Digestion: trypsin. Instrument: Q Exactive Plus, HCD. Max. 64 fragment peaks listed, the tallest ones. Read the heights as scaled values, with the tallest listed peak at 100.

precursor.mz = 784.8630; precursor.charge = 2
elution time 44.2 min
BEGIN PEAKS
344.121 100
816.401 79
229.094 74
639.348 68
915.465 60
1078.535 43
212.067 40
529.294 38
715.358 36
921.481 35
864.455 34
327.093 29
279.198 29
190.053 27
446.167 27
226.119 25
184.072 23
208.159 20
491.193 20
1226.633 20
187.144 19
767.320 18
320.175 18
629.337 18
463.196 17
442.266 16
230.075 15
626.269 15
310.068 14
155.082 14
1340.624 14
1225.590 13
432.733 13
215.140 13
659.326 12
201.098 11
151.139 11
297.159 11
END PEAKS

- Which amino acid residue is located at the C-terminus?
  It is lysine (K).

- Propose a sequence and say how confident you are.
  NNDFYVTGESYAGK(+4)
Probability: 99%

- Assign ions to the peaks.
  151.139  y1
201.098  a2
208.159  y2
212.067  b2-NH3
229.094  b2
230.075  internal ND
279.198  y3
327.093  b3-NH3
344.121  b3
442.266  y4
463.196  a4
491.193  b4
529.294  y5
715.358  y7
816.401  y8
915.465  y9
1078.535  y10
1225.590  y11
1340.624  y12

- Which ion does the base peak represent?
  Peak m/z 344.121 -> b3: the first 3 residues (NND), charge 1+.

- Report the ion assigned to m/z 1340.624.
  The peak at m/z 1340.624 comes from y12, that is, the last 12 residues (DFYVTGESYAGK), charge 1+.

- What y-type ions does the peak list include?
  y1, y2, y3, y4, y5, y7, y8, y9, y10, y11 and y12.